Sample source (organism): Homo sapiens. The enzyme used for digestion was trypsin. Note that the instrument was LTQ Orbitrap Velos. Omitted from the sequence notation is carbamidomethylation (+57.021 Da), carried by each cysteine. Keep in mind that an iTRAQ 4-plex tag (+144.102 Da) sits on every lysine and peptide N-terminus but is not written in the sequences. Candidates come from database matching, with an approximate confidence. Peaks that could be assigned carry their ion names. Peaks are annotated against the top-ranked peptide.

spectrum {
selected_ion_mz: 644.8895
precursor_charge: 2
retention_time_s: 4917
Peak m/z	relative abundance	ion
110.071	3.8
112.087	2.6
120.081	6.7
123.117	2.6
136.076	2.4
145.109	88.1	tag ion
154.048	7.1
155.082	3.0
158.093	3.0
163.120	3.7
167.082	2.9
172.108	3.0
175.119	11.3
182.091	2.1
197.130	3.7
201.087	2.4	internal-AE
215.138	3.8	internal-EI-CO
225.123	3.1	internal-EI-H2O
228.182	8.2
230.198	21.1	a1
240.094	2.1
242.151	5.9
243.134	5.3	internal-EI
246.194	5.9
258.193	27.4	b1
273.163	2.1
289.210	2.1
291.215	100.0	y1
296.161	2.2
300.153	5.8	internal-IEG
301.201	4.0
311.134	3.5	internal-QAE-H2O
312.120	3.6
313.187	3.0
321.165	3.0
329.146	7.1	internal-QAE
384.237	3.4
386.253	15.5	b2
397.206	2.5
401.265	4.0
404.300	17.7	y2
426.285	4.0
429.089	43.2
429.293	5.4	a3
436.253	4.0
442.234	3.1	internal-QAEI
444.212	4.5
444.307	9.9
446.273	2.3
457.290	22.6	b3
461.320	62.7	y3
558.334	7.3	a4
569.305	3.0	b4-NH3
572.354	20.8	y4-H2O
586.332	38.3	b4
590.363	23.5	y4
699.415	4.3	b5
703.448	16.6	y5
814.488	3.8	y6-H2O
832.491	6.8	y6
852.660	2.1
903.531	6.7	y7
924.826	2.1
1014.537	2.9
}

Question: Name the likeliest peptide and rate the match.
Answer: LQAEIEGLK
Confidence: 99%
Close rivals: none close